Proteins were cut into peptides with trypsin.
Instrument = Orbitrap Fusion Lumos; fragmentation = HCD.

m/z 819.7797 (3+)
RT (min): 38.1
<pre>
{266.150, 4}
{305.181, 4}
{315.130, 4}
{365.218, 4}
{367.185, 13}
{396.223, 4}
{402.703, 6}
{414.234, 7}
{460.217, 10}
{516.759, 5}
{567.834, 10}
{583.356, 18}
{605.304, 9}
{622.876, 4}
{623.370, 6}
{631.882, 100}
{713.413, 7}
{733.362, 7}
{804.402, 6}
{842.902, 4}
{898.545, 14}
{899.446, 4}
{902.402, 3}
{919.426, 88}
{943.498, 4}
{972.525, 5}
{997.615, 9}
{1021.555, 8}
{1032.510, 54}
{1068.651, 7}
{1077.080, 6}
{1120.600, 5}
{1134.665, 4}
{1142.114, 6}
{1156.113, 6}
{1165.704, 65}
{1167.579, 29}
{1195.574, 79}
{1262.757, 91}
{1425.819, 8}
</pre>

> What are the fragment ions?
  305.18 y3 +SAK
  898.55 y9
  997.62 y10 +V
  1068.65 y11 +A
  1165.70 y12 +P
  583.36 y12++
  1262.76 y13 +P
  631.88 y13++
  1425.82 y14 +Y
  713.41 y14++
  605.30 b5
  733.36 b6 +Q
  367.19 b6++
  804.40 b7 +A
  402.70 b7++
  919.43 b8 +D
  460.22 b8++
  1032.51 b9 +I
  516.76 b9++
  1195.57 b10 +Y
  943.50 b17++
  1077.08 b20++ +PAV
  1120.60 b21++ +S
  1156.11 b22++ +A
  622.88 y13-H2O++
  623.37 y13-NH3++
  1142.11 y22-H2O++
  902.40 b8-NH3
  1167.58 a10
  266.15 PPA internal
  315.13 QAD internal
  365.22 PPAV internal

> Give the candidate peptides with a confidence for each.
1. RAETFQADIYPPAVGLRPAVSAK, probability 0.99

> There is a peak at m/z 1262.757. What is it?
The signal at m/z 1262.757 corresponds to y13, namely the last 13 residues (PPAVGLRPAVSAK), charge 1+.

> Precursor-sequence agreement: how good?
Expected m/z 819.7798; deviation -0.1 ppm.